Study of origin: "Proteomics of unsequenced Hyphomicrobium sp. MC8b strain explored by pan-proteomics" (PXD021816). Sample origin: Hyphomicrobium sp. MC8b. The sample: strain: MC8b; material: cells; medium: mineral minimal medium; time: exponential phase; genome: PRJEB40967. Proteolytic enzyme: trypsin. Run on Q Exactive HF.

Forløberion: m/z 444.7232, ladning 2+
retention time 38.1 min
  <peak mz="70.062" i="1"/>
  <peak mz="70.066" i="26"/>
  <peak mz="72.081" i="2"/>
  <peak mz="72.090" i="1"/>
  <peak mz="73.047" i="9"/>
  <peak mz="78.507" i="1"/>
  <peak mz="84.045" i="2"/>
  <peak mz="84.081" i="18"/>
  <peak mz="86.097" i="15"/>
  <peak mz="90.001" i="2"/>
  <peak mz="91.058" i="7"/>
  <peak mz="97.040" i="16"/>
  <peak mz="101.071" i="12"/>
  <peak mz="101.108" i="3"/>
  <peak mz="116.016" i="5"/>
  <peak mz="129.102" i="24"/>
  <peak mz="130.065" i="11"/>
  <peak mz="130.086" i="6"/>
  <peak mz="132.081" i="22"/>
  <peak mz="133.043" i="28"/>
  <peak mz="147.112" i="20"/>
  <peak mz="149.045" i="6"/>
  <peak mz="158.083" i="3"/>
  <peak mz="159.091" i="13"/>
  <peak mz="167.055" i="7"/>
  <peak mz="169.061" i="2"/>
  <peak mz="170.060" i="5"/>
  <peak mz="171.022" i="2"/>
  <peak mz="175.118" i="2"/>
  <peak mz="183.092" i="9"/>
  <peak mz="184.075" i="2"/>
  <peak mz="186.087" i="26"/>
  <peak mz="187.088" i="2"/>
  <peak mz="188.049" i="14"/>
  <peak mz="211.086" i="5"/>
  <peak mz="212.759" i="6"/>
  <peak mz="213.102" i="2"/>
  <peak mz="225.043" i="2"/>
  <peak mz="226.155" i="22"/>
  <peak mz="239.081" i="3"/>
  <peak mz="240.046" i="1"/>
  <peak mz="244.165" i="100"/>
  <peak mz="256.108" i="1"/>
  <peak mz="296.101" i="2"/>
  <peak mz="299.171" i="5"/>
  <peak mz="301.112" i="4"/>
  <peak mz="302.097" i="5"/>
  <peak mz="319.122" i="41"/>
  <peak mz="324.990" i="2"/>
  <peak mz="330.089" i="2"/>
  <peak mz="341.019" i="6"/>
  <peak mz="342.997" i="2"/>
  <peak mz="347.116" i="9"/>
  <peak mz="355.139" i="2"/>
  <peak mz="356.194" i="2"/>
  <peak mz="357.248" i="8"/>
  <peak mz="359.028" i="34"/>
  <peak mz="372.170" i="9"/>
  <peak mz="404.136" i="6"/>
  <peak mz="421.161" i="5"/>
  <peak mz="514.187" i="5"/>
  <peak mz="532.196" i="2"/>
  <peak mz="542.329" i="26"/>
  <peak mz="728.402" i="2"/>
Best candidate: C[Carbamidomethyl]WGQLPK
How sure: 99%
Not ruled out: none in contention
Formula: C40H61N11O10S | Calculated mass: 887.4324 Da | Mass error: -0.6 ppm | Matched intensity: 65% | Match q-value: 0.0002 | Residues whose order the peaks leave open: none
Assigned peaks:
* 244.165 = y2
* 319.122 = a2
* 133.043 = a1
* 542.329 = y5
* 70.066 = immonium P
* 186.087 = int GQ
* 129.102 = y1-H2O
* 226.155 = y2-H2O
* 147.112 = y1
* 84.081 = immonium K-NH3
* 86.097 = immonium L/I
* 159.091 = immonium W
* 101.071 = immonium Q
* 347.116 = b2
* 357.248 = y3
* 404.136 = b3
* 130.086 = y1-NH3
* 514.187 = b4-H2O
* 299.171 = int GQL
* 101.108 = immonium K
* 356.194 = y6-NH3++
* 728.402 = y6
* 84.045 = immonium Q-NH3
* 532.196 = b4